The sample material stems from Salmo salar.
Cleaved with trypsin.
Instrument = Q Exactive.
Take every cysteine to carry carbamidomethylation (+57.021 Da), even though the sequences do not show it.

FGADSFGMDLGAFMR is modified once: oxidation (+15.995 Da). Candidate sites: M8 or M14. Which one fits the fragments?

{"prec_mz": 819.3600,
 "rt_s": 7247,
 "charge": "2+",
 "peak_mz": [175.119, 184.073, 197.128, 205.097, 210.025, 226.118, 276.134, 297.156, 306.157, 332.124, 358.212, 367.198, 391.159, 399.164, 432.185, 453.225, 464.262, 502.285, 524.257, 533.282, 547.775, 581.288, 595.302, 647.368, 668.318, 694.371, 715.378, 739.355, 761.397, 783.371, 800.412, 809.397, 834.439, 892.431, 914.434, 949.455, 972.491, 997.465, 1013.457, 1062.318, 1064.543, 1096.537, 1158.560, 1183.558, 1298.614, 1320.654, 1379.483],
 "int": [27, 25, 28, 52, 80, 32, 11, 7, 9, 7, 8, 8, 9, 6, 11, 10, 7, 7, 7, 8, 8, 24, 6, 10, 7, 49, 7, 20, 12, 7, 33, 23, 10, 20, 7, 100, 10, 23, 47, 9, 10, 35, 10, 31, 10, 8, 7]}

Looking at y5 at 581.288, y6 at 694.371 and y7 at 809.397, the match is with M8, not with M14. It is on M8, making the peptide FGADSFGM[+15.9949]DLGAFMR.

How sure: very high
Peaks accounted for: 175.119 [y1]; 205.097 [b2]; 276.134 [b3]; 306.157 [y2]; 391.159 [b4]; 453.225 [y3]; 524.257 [y4]; 581.288 [y5]; 694.371 [y6]; 809.397 [y7]; 892.431 [y8-CH4SO]; 949.455 [y9-CH4SO]; 1013.457 [y9]; 1183.558 [y11-CH4SO]